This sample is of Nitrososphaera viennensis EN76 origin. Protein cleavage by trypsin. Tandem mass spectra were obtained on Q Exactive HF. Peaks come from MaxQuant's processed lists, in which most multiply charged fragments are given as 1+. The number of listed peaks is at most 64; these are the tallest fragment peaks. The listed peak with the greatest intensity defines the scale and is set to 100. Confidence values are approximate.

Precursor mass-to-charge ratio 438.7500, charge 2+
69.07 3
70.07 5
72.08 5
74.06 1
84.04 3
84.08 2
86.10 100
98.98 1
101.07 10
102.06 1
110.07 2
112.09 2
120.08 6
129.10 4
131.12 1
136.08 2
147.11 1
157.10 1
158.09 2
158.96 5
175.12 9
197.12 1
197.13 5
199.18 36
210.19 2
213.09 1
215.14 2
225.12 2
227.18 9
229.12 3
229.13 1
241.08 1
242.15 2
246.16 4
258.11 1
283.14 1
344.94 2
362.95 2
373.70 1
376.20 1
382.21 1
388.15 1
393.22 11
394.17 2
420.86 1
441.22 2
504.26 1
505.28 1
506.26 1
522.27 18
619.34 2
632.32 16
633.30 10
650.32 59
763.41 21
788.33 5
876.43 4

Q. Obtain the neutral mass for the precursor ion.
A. 875.485 Da, from (m/z − 1.00728) × 2.

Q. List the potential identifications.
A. ILQEFAR [99%]

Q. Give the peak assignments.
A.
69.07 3 ?
70.07 5 ?
72.08 5 ?
74.06 1 ?
84.04 3 immonium E-H2O
84.08 2 ?
86.10 100 immonium L/I
98.98 1 ?
101.07 10 immonium Q
102.06 1 immonium E
110.07 2 ?
112.09 2 immonium R-NH3
120.08 6 immonium F
129.10 4 ?
131.12 1 ?
136.08 2 ?
147.11 1 ?
157.10 1 ?
158.09 2 y1-NH3
158.96 5 ?
175.12 9 y1
197.12 1 ?
197.13 5 ?
199.18 36 a2
210.19 2 ?
213.09 1 ?
215.14 2 ?
225.12 2 ?
227.18 9 b2
229.12 3 ?
229.13 1 y2-NH3
241.08 1 ?
242.15 2 internal LQ
246.16 4 y2
258.11 1 internal QE
283.14 1 ?
344.94 2 ?
362.95 2 ?
373.70 1 y6-NH3 2+
376.20 1 y3-NH3
382.21 1 y6 2+
388.15 1 ?
393.22 11 y3
394.17 2 ?
420.86 1 ?
441.22 2 ?
504.26 1 y4-H2O
505.28 1 ?
506.26 1 ?
522.27 18 y4
619.34 2 ?
632.32 16 y5-H2O
633.30 10 y5-NH3
650.32 59 y5
763.41 21 y6
788.33 5 ?
876.43 4 ?

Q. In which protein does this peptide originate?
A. Glycosyltransferase 2-like domain-containing protein (NVIE_016690, A0A060HRZ9), residues 120 to 126.